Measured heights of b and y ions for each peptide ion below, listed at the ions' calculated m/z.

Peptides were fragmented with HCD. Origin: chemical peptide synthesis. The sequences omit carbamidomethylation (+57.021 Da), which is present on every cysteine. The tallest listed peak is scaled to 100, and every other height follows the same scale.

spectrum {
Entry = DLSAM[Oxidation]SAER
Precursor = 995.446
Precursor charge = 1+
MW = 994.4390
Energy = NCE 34
       m/z          I      label
   175.119        100       y(1)
   229.118          8       b(2)
   304.162          8       y(2)
   316.150          9       b(3)
   375.199         27       y(3)
   387.187         12       b(4)
   462.231         27       y(4)
   534.223          6       b(5)
   621.255          3       b(6)
   692.292          3       b(7)
   880.419         35       y(8)
}

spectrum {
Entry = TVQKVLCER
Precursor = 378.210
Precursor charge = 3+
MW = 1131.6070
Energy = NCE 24
       m/z          I      label
   175.119         21       y(1)
   201.123         33       b(2)
   289.142          2   y(4)(2+)
   304.162         10       y(2)
   402.723         36   y(6)(2+)
   464.192         62       y(3)
   466.753         40   y(7)(2+)
   516.287         29   y(8)(2+)
   556.345          7       b(5)
   577.276         90       y(4)
   676.345        100       y(5)
   804.440         24       y(6)
}

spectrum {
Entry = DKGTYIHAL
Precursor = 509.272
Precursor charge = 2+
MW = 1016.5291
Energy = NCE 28
       m/z          I      label
   132.102          9       y(1)
   203.139         26       y(2)
   244.129         37       b(2)
   283.134          5   b(5)(2+)
   301.151          6       b(3)
   340.198         53       y(3)
   402.198          6       b(4)
   408.206        100   b(7)(2+)
   443.725         63   b(8)(2+)
   451.758         47   y(8)(2+)
   453.282          8       y(4)
   565.262          5       b(5)
   616.345         14       y(5)
   678.346         25       b(6)
   717.393         12       y(6)
   774.414         90       y(7)
   815.405         17       b(7)
   886.442          2       b(8)
}

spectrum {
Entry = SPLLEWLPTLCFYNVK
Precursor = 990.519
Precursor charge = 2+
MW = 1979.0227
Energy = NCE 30
       m/z          I      label
   147.113         11       y(1)
   185.092         35       b(2)
   246.181          3       y(2)
   298.176        100       b(3)
   360.224         13       y(3)
   411.260         33       b(4)
   523.287         28       y(4)
   540.303         45       b(5)
   670.356         13       y(5)
   726.382         24       b(6)
   830.387         16       y(6)
   839.466         13       b(7)
   943.471          8       y(7)
  1141.571         72       y(9)
  1254.655         14      y(10)
  1440.734          7      y(11)
}

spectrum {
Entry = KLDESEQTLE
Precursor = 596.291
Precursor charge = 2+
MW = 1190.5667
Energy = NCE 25
       m/z          I      label
   148.060         40       y(1)
   261.145         37       y(2)
   357.213          5       b(3)
   362.192          8       y(3)
   415.698          8   b(7)(2+)
   466.222         30   b(8)(2+)
   486.256          4       b(4)
   490.251          4       y(4)
   522.764          5   b(9)(2+)
   702.330         14       b(6)
   830.389         32       b(7)
   931.437        100       b(8)
  1044.521         51       b(9)
}

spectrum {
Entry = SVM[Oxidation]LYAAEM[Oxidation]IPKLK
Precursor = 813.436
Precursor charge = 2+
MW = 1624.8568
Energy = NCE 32
       m/z          I      label
   147.113          9       y(1)
   187.108         18       b(2)
   260.197         12       y(2)
   334.143         98       b(3)
   388.292          6       y(3)
   447.227         37       b(4)
   485.345        100       y(4)
   590.326          6  y(10)(2+)
   598.429          8       y(5)
   610.291          9       b(5)
   646.868          4  y(11)(2+)
   681.328          7       b(6)
   720.385         20  y(12)(2+)
   745.464         12       y(6)
   752.365          4       b(7)
   874.507         20       y(7)
   945.544         47       y(8)
  1016.581         77       y(9)
  1028.443          6       b(9)
  1141.527          2      b(10)
  1179.644         61      y(10)
  1292.728         23      y(11)
}

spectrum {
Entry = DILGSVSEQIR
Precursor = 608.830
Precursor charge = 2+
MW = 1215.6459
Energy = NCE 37
       m/z          I      label
   175.119         16       y(1)
   229.118         54       b(2)
   288.203          4       y(2)
   342.202          4       b(3)
   399.224          6       b(4)
   416.262         12       y(3)
   545.304          9       y(4)
   632.336         54       y(5)
   731.405         21       y(6)
   818.437         27       y(7)
   875.458        100       y(8)
   988.542         37       y(9)
}